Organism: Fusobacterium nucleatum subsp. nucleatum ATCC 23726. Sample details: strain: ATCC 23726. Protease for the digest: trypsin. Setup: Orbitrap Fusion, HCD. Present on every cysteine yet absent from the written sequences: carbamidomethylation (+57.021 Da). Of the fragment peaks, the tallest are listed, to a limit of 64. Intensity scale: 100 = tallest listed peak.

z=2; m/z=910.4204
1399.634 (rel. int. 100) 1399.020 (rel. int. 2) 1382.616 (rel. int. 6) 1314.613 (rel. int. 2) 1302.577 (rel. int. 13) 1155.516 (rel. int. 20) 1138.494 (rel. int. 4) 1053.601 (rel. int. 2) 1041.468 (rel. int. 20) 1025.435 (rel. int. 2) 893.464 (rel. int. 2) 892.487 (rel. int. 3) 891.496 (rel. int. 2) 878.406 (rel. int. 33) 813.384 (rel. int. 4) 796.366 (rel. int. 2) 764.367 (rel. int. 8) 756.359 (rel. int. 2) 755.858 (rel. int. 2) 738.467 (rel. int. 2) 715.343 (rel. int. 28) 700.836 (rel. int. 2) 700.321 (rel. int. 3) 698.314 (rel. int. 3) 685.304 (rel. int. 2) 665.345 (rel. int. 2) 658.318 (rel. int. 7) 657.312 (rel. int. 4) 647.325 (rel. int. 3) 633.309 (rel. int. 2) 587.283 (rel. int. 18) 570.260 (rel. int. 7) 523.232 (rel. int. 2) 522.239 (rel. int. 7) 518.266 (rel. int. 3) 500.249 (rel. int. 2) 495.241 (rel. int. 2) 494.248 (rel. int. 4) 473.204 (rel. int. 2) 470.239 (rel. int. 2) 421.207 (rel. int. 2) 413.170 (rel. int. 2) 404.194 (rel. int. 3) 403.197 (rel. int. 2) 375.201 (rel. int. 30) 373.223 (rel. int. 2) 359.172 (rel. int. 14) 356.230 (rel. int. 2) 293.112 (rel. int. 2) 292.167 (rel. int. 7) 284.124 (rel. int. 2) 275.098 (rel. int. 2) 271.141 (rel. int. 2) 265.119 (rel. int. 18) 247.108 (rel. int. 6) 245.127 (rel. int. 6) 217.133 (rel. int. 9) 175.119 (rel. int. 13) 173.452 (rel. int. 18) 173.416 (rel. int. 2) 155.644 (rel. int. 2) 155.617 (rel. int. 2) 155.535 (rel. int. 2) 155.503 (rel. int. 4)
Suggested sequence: EYKPFNYYGAPDAER
Estimated confidence: 99%
Backbone bonds with an ion: 11 of 14 | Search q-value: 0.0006 | Measured neutral mass: 1818.826 Da
Ions assigned: 175.119 [y1]; 375.201 [y3]; 587.283 [y5]; 658.318 [y6]; 715.343 [y7]; 878.406 [y8]; 1041.468 [y9]; 1155.516 [y10]; 1302.577 [y11]; 1399.634 [y12]; 700.321 [y12++]; 764.367 [y13++]; 293.112 [b2]; 421.207 [b3]; 518.266 [b4]; 473.204 [y4-NH3]; 570.260 [y5-NH3]; 698.314 [y7-NH3]; 1138.494 [y10-NH3]; 1382.616 [y12-NH3]; 755.858 [y13-NH3++]; 275.098 [b2-H2O]; 403.197 [b3-H2O]; 500.249 [b4-H2O]; 647.325 [b5-H2O]; 265.119 [a2]; 217.133 [int PF-CO]; 245.127 [int PF]; 284.124 [int APD]; 292.167 [int YK]; 359.172 [int PFN]; 373.223 [int KPF]; 413.170 [int PDAE]; 522.239 [int PFNY]; 685.304 [int PFNYY]; 756.359 [y13-NH3++ isotope]